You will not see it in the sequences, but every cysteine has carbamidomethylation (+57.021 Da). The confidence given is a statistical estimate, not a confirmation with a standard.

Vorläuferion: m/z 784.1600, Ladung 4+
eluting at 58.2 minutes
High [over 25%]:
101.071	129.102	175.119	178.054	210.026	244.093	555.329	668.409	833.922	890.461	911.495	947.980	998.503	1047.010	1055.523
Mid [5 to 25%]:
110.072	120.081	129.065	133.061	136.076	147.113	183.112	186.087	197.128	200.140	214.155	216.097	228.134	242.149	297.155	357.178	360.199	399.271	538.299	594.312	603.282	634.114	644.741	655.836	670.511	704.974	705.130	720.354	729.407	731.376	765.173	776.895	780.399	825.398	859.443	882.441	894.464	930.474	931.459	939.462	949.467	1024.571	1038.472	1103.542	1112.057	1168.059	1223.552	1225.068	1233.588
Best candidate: KANLQIDQINTDLNLERSHAQKNENAR
How sure: high, 99%
Alternatives: none
Modified residues: none; Matched intensity: 67%; Protein match: Myosin-9 (MYH9, P35579); Observed mass: 3132.611 Da
Assignments: 101.07 (immonium Q); 110.07 (immonium H); 175.12 (y_1); 183.11 (b_2-NH3); 186.09 (int. AN); 200.14 (b_2); 214.16 (int. LQ-CO); 216.10 (int. NT); 228.13 (int. NL); 242.15 (int. LQ); 244.09 (int. DQ); 297.16 (b_3-NH3); 357.18 (int. QID); 360.20 (y_3); 538.30 (b_5-NH3); 555.33 (b_5); 603.28 (y_5); 655.84 (y_11^2+); 668.41 (b_6); 720.35 (y_12^2+); 731.38 (y_6); 776.90 (y_13^2+); 825.40 (y_14-NH3^2+); 833.92 (y_14^2+); 859.44 (y_7); 890.46 (y_15^2+); 894.46 (b_8-NH3); 911.50 (b_8); 930.47 (y_8); 939.46 (y_16-NH3^2+); 947.98 (y_16^2+); 998.50 (y_17^2+); 1024.57 (b_9); 1047.01 (y_18-NH3^2+); 1055.52 (y_18^2+); 1103.54 (y_19-NH3^2+); 1112.06 (y_19^2+); 1233.59 (y_21^2+)

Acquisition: The origin of the sample is Homo sapiens. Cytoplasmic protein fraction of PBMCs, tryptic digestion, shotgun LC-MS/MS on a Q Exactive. Sample details: material: peripheral blood mononuclear cells; treatment: inflammatory stimulation; extract: cytoplasmic protein fraction; method: Q Exactive, shotgun LC-MS/MS. Digestion enzyme: trypsin. These are HCD spectra.